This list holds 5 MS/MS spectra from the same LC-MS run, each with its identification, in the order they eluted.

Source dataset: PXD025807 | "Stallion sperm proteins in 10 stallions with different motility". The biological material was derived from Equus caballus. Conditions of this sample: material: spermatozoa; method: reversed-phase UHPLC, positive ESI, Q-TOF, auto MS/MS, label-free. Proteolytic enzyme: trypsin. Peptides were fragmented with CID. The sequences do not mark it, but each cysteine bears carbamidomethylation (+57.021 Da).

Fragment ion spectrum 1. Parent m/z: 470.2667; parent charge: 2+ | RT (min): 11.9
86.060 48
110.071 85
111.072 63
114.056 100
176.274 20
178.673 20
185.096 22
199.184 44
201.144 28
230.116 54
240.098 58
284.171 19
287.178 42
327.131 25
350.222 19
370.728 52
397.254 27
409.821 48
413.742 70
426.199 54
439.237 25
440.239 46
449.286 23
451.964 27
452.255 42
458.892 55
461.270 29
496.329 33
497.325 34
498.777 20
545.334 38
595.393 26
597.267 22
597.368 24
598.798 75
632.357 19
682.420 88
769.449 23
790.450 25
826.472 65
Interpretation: (ac)-AGSSVVLHK
Probability correct: 99%
Theoretical neutral mass: 938.5185 Da
Precursor mass error: +0.3 ppm
Intensity explained: 49%
Bonds covered: 7 of 8
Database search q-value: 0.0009
Annotated peaks: 114.06 = b1, 682.42 = y6, 110.07 = Imm-H, 413.74 = y8²⁺, 826.47 = y8, 240.10 = b3-H2O, 230.12 = a3, 426.20 = b5-H2O, 86.06 = a1, 496.33 = y4, 397.25 = y3, 595.39 = y5, 327.13 = b4-H2O, 769.45 = y7, 449.29 = internal-VVLH, 284.17 = y2

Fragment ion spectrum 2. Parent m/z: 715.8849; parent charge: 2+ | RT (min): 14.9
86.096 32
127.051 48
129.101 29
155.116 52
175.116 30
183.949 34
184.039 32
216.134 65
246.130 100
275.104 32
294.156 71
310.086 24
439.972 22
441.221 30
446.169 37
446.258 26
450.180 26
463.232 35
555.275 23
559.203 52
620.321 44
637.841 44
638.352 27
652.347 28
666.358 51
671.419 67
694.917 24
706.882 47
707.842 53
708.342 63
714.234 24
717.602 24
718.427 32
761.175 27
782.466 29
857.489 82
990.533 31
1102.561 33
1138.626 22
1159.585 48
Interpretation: VGHFDTLSKGELK
Probability correct: 90%
Theoretical neutral mass: 1429.7565 Da
Precursor mass error: -0.9 ppm
Intensity explained: 22%
Bonds covered: 5 of 12
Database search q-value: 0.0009
Annotated peaks: 294.16 = b3, 666.36 = y12²⁺, 706.88 = precursor-H2O²⁺, 637.84 = y11²⁺, 86.10 = Imm-L/I, 990.53 = y9, 441.22 = b4, 129.10 = a2, 446.26 = y4

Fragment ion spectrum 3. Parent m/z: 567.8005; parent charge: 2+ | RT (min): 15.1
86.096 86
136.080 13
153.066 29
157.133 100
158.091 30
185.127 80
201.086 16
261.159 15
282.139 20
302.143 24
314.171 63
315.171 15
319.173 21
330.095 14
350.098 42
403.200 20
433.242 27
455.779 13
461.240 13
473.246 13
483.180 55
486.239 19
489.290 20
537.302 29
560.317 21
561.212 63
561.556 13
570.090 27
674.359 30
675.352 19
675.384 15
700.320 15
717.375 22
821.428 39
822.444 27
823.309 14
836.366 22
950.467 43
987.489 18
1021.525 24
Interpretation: LAEFGQAVGSR
Probability correct: 99%
Theoretical neutral mass: 1133.5829 Da
Precursor mass error: +3.1 ppm
Intensity explained: 48%
Bonds covered: 4 of 10
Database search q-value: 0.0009
Annotated peaks: 157.13 = a2, 86.10 = Imm-L/I, 185.13 = b2, 314.17 = b3, 950.47 = y9, 821.43 = y8, 674.36 = y7, 158.09 = y1-NH3, 433.24 = a4, 302.14 = y3-NH3, 319.17 = y3, 201.09 = internal-AE, 461.24 = b4

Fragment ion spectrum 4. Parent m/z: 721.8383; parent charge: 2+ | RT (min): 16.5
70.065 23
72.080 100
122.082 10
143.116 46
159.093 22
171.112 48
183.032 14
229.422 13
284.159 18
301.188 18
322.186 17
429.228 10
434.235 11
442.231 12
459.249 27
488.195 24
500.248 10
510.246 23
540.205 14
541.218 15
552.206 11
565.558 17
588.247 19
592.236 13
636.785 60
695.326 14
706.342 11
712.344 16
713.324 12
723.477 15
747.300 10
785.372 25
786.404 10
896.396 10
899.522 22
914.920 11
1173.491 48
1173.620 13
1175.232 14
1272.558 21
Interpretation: AVVGDSEYYHFR
Probability correct: 99%
Theoretical neutral mass: 1441.6626 Da
Precursor mass error: -0.4 ppm
Intensity explained: 50%
Bonds covered: 6 of 11
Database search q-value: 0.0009
Annotated peaks: 72.08 = Imm-V, 636.79 = y10²⁺, 1173.49 = y9, 171.11 = b2, 143.12 = a2, 459.25 = y3, 785.37 = y5, 1272.56 = y10, 322.19 = y2, 713.32 = precursor-NH3²⁺, 442.23 = b5, 896.40 = y6-H2O

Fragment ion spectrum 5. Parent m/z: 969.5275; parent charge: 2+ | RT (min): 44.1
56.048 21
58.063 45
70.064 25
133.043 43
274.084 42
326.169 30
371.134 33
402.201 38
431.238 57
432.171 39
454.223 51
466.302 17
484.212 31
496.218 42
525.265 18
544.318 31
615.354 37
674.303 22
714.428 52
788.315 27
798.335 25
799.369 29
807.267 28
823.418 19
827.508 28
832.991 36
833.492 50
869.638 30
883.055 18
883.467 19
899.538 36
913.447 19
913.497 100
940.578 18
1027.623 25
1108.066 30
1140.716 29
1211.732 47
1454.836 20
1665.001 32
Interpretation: (ac)-ACPLDQAISLLVAIFHK
Probability correct: 99%
Theoretical neutral mass: 1937.0445 Da
Precursor mass error: -2.1 ppm
Intensity explained: 53%
Bonds covered: 12 of 16
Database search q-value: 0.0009
Annotated peaks: 431.24 = y3, 714.43 = y6, 833.49 = y15²⁺ iso1, 1211.73 = y11, 133.04 = Imm-C(cam), 274.08 = b2, 615.35 = y5, 832.99 = y15²⁺, 371.13 = b3, 1665.00 = y15, 484.21 = b4, 544.32 = y4, 326.17 = internal-PLD, 1140.72 = y10, 827.51 = y7, 70.06 = Imm-P, 1027.62 = y9, 798.34 = b7, 1454.84 = y13, 940.58 = y8, 525.27 = internal-PLDQA